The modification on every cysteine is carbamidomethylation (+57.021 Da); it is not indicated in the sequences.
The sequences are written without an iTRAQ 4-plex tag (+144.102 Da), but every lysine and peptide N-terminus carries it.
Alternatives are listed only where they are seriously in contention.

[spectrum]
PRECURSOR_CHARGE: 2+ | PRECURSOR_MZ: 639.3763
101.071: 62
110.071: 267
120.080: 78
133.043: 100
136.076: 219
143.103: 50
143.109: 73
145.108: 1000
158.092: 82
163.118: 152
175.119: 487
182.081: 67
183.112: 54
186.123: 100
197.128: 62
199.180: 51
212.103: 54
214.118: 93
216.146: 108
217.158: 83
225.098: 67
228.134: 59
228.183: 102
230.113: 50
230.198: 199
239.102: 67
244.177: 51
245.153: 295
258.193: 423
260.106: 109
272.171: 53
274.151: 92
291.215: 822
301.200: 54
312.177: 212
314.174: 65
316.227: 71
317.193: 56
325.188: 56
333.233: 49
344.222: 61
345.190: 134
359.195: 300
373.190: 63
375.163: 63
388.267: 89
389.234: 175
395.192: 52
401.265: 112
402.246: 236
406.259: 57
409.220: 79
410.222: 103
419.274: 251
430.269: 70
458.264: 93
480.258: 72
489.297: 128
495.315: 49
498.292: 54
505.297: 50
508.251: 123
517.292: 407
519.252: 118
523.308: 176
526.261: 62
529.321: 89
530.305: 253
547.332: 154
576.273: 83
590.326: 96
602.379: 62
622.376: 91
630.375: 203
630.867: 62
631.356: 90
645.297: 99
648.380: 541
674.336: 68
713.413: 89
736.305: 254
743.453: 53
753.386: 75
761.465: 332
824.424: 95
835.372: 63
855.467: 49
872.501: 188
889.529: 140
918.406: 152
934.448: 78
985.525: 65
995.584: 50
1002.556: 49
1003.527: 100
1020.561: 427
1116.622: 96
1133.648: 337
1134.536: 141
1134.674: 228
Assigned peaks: 291.22 y1, 419.27 y2, 547.33 y3, 648.38 y4, 761.47 y5, 889.53 y6, 1020.56 y7, 258.19 b1, 389.23 b2, 517.29 b3, 630.38 b4, 401.27 y2-18, 402.25 y2-17, 529.32 y3-18, 530.31 y3-17, 631.36 y4-17, 743.45 y5-18, 872.50 y6-17, 1002.56 y7-18, 713.41 b5-18, 230.20 a1, 489.30 a3, 602.38 a4, 630.87 parent-17^2, 373.19 internal MQL, 101.07 imm(Q), 145.11 cleaved tag
Peptide matches: {"IMQLTQQK": "99%"}
Modifications: only the fixed ones
Calculated mass: 1276.7417 Da
Mass error: -2.8 ppm
Explained intensity: 46%
Taxon: Mus musculus
Measured neutral mass: 1276.738 Da

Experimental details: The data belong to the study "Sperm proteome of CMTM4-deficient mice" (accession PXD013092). The origin of the sample is Mus musculus. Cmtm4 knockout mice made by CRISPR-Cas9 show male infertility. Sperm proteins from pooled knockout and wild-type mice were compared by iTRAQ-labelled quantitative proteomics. Recorded for this sample: material: sperm; itraq mix: Cmtm4 knockout and wild type. Enzymatic digestion was performed using trypsin. Mass spectrometer: Q Exactive.